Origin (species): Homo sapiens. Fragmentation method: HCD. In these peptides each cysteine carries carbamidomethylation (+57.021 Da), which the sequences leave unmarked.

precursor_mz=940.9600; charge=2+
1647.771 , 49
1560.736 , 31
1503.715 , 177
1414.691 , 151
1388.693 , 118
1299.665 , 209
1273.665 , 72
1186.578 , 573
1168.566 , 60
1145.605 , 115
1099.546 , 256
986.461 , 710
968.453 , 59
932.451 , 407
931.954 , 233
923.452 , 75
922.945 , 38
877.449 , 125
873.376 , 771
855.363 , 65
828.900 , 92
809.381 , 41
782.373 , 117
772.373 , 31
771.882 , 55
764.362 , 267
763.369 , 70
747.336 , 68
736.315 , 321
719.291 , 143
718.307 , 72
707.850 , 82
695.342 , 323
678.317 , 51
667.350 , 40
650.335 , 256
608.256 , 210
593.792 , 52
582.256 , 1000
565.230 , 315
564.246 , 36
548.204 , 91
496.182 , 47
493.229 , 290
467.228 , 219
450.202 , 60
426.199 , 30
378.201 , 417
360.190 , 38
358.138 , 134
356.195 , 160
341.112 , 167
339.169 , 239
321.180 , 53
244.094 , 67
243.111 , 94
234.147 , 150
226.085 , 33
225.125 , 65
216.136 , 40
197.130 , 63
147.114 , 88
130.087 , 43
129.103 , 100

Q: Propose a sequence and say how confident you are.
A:
1) (pyro)-QLNQDLSILHQDDGSSK, 99%

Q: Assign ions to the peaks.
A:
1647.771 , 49 [b15]
1560.736 , 31 [b14]
1503.715 , 177 [b13]
1414.691 , 151 [y13]
1388.693 , 118 [b12]
1299.665 , 209 [y12]
1273.665 , 72 [b11]
1186.578 , 573 [y11]
1168.566 , 60 [y11-H2O]
1145.605 , 115 [b10]
1099.546 , 256 [y10]
986.461 , 710 [y9]
968.453 , 59 [y9-H2O]
932.451 , 407 [precursor-NH3++]
931.954 , 233 [precursor-H2O++]
923.452 , 75 [?]
922.945 , 38 [?]
877.449 , 125 [b8-H2O]
873.376 , 771 [y8]
855.363 , 65 [y8-H2O]
828.900 , 92 [y15++]
809.381 , 41 [?]
782.373 , 117 [b7]
772.373 , 31 [?]
771.882 , 55 [y14++]
764.362 , 267 [b7-H2O]
763.369 , 70 [y14-NH3++]
747.336 , 68 [?]
736.315 , 321 [y7]
719.291 , 143 [y7-NH3]
718.307 , 72 [y7-H2O]
707.850 , 82 [y13++]
695.342 , 323 [b6]
678.317 , 51 [b6-NH3]
667.350 , 40 [a6]
650.335 , 256 [y12++]
608.256 , 210 [y6]
593.792 , 52 [y11++]
582.256 , 1000 [b5]
565.230 , 315 [b5-NH3]
564.246 , 36 [b5-H2O]
548.204 , 91 [?]
496.182 , 47 [int. HQDD]
493.229 , 290 [y5]
467.228 , 219 [b4]
450.202 , 60 [b4-NH3]
426.199 , 30 [?]
378.201 , 417 [y4]
360.190 , 38 [y4-H2O]
358.138 , 134 [int. NQD]
356.195 , 160 [int. LNQ]
341.112 , 167 [?]
339.169 , 239 [b3]
321.180 , 53 [y3]
244.094 , 67 [int. QD]
243.111 , 94 [int. NQ]
234.147 , 150 [y2]
226.085 , 33 [?]
225.125 , 65 [b2]
216.136 , 40 [y2-H2O]
197.130 , 63 [a2]
147.114 , 88 [y1]
130.087 , 43 [y1-NH3]
129.103 , 100 [y1-H2O]